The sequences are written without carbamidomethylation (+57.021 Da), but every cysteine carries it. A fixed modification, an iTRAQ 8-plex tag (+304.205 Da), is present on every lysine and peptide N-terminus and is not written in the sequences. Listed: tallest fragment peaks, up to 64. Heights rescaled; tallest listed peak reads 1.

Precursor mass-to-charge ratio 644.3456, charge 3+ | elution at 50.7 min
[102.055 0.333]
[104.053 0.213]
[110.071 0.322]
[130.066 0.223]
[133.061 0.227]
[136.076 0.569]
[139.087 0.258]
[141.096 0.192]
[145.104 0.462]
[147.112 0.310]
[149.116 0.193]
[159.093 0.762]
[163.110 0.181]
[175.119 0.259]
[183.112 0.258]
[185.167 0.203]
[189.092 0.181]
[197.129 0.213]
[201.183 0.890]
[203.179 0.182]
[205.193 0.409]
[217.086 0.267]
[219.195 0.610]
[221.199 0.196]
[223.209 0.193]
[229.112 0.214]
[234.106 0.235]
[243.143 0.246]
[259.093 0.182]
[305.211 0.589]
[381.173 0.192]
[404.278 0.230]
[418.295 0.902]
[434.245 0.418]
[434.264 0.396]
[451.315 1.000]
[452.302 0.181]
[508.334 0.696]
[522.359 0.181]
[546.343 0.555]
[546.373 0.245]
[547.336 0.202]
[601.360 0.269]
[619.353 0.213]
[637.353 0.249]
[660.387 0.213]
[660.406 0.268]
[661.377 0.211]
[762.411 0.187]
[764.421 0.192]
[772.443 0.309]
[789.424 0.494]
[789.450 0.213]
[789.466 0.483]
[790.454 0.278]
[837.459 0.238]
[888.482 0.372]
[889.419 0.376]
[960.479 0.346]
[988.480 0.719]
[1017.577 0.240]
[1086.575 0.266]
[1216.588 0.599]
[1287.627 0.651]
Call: EHM[Oxidation]GNVVEALIALTN (0.90)
Molecular formula: C76[13C]7H139N22[15N]O27S; Matched intensity: 22%; Bond coverage: 6 of 14; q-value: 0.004; Taxon: Felis catus; Observed mass: 1930.015 Da
Matched peaks: 133.061: y1 +N, 234.106: y2 +T, 889.419: b5, 988.480: b6 +V, 1216.588: b8 +VE, 1287.627: b9 +A, 217.086: y2-NH3, 960.479: a6, 102.055: immonium E, 104.053: immonium M, 110.071: immonium H, 305.211: whole tag

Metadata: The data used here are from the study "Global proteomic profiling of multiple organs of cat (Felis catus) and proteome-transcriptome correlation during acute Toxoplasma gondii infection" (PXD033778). The specimen is from Felis catus. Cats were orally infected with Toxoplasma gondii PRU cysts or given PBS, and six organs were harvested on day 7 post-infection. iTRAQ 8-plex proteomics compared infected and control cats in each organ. Sample conditions: time: 7 days post-infection. Peptides were produced with trypsin as the protease. Note that the instrument was TripleTOF 5600.